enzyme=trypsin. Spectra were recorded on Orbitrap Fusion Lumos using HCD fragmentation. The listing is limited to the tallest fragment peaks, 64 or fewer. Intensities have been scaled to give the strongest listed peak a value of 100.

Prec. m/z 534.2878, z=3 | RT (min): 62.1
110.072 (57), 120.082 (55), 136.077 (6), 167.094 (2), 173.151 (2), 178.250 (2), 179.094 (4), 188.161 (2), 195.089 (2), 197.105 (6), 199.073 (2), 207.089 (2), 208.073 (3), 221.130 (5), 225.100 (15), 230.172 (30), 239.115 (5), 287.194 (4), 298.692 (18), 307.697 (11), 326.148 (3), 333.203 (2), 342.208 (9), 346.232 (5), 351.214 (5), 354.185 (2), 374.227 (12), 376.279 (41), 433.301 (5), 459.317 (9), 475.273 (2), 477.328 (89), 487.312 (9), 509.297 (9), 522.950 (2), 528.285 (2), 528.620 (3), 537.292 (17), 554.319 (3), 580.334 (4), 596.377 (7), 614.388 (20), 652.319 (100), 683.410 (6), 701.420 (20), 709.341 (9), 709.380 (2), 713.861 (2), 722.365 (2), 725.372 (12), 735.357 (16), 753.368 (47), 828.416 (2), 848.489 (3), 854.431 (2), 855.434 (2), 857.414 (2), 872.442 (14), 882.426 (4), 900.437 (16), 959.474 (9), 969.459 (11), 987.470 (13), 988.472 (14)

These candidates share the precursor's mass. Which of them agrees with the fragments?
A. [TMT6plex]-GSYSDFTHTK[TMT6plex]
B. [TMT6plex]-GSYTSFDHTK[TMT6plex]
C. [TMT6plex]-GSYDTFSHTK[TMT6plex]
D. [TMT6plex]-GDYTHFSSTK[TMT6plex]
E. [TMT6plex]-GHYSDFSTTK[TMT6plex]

C ([TMT6plex]-GSYDTFSHTK[TMT6plex]). Matched ions (b and y): 8 for A, 10 for B, 15 for C, 3 for D and 4 for E.

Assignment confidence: 99%
Annotated peaks: 652.32 [b4+] | 477.33 [y2+] | 110.07 [H immonium] | 120.08 [F immonium] | 753.37 [b5+] | 376.28 [y1+] | 230.17 [whole tag] | 701.42 [y4+] | 614.39 [y3+] | 298.69 [y3-H2O++] | 537.29 [b3+] | 735.36 [b5-H2O+] | 900.44 [b6+] | 225.10 [internal SH] | 988.47 [b7+ isotope] | 872.44 [a6+] | 987.47 [b7+] | 374.23 [b2+] | 725.37 [a5+] | 969.46 [b7-H2O+] | 307.70 [y3++] | 459.32 [y2-H2O+] | 959.47 [a7+] | 342.21 [y4-H2O++] | 509.30 [a3+] | 596.38 [y3-H2O+] | 197.11 [internal SH-CO] | 683.41 [y4-H2O+] | 136.08 [Y immonium] | 239.12 [internal HT] | 346.23 [a2+] | 351.21 [y4++] | 287.19 [b1+] | 882.43 [b6-H2O+] | 848.49 [y5+] | 528.62 [p-H2O+++ isotope] | 326.15 [internal SHT] | 207.09 [internal SH-H2O] | 475.27 [y6++] | 528.29 [p-H2O+++]